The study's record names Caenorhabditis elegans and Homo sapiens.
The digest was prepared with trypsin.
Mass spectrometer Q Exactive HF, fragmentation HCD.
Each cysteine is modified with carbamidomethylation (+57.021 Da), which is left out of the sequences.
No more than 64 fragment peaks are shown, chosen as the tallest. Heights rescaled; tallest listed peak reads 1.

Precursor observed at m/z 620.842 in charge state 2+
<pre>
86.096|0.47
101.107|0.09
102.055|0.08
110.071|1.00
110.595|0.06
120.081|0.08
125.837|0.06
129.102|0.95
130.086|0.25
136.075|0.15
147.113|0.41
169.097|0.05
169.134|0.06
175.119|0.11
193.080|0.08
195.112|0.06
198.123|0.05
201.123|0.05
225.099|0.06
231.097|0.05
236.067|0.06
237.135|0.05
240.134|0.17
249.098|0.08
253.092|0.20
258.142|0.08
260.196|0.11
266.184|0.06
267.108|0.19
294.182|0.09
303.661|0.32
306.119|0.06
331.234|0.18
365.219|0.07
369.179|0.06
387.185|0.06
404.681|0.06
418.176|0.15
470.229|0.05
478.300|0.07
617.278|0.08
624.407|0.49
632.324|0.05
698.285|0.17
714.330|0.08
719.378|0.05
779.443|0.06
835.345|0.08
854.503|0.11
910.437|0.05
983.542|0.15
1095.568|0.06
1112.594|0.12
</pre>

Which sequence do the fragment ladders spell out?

The precursor at m/z 620.842, charge 2+, has a neutral mass of 1239.669 Da.

Here is the y series, read from the C-terminus and starting from water plus a proton (19.018):
y1 147.113: +128.095 = K
y2 260.196: +113.083 = L/I
y3 331.234: +71.038 = A
y? 624.407: +293.173 = maybe H + R; order not shown
y? 854.503: +230.096 = maybe E + T, or M + V; order not shown
y? 983.542: +129.039 = E
y? 1112.594: +129.052 = E
MH+ exceeds the last y ion by 128.08, corresponding to K

b ladder, read from the N-terminal end, beginning with a proton (1.007):
b2 258.142: +257.135 = maybe A + W, or E + K, or R + T; order not shown
b3 387.185: +129.043 = E
b5 617.278: +230.093 = maybe E + T, or M + V; order not shown
b6 714.330: +97.052 = P
b8 910.437: +196.107 = maybe P + V; order not shown
Remainder from the last b ion to MH+ minus water: 312.23 = a gap (residues unknown)

Partial sequence: KEE[230.093 Da]P[196.107 Da]ALK. L stands for leucine or isoleucine, which have the same mass.

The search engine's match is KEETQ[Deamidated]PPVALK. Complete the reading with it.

The gap of 230.093 is TQ[Deamidated], calculated 230.090.
The gap of 196.107 is PV, calculated 196.121.
Calculated mass 1239.671 Da; observed 1239.669 Da.

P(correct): 0.98
Annotated peaks: y1+ at 147.11, y2+ at 260.20, y3+ at 331.23, y6+ at 624.41, y8+ at 854.50, y9+ at 983.54, y10+ at 1112.59, b2+ at 258.14, b3+ at 387.19, b5+ at 617.28, b6+ at 714.33, b8+ at 910.44, y1-H2O+ at 129.10, y1-NH3+ at 130.09, y10-NH3+ at 1095.57, b2-H2O+ at 240.13, b3-H2O+ at 369.18, b4-H2O+ at 470.23, a1+ at 101.11, PPV internal at 294.18, PPVA internal at 365.22, PPVAL internal at 478.30, immonium L/I at 86.10, immonium E at 102.06